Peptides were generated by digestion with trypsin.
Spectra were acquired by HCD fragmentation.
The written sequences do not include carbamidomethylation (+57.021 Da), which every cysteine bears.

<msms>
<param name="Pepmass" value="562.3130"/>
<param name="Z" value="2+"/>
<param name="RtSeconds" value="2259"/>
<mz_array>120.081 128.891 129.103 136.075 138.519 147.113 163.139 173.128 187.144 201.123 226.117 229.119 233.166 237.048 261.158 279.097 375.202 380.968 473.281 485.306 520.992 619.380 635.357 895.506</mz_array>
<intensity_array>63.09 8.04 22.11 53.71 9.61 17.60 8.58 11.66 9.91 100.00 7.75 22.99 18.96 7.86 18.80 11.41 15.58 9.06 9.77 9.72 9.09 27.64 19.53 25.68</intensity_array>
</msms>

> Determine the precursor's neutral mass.
The calculation (m/z − 1.00728) × 2 returns 1122.611 Da.

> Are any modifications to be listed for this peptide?
No, there is none to report.

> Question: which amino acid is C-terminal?
Lysine (K).

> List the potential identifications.
1. DIFINFINK (98%)

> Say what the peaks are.
m/z 120.08: Imm-F
m/z 129.10: y1-H2O
m/z 147.11: y1
m/z 201.12: a2
m/z 229.12: b2
m/z 261.16: y2
m/z 375.20: int FIN
m/z 635.36: y5
m/z 895.51: y7